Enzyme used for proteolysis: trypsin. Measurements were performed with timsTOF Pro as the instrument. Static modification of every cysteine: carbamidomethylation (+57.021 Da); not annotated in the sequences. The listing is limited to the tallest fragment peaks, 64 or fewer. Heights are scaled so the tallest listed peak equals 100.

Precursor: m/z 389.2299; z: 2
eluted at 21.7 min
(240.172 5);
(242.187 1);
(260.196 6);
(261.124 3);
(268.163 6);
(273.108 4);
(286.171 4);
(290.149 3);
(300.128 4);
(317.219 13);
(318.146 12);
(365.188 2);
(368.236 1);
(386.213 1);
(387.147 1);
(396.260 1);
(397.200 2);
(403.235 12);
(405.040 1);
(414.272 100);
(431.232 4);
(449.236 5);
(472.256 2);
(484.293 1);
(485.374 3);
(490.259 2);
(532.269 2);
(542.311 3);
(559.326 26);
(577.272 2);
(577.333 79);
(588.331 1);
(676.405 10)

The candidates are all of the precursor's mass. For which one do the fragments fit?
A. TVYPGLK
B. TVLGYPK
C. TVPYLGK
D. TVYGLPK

The answer is A, TVYPGLK.

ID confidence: confident
Identified fragments:
y2-H2O: 242.187
y2: 260.196
internal-YP: 261.124
y3: 317.219
internal-YPG: 318.146
y4-H2O: 396.260
y4: 414.272
internal-YPGL: 431.232
y5: 577.333
y6: 676.405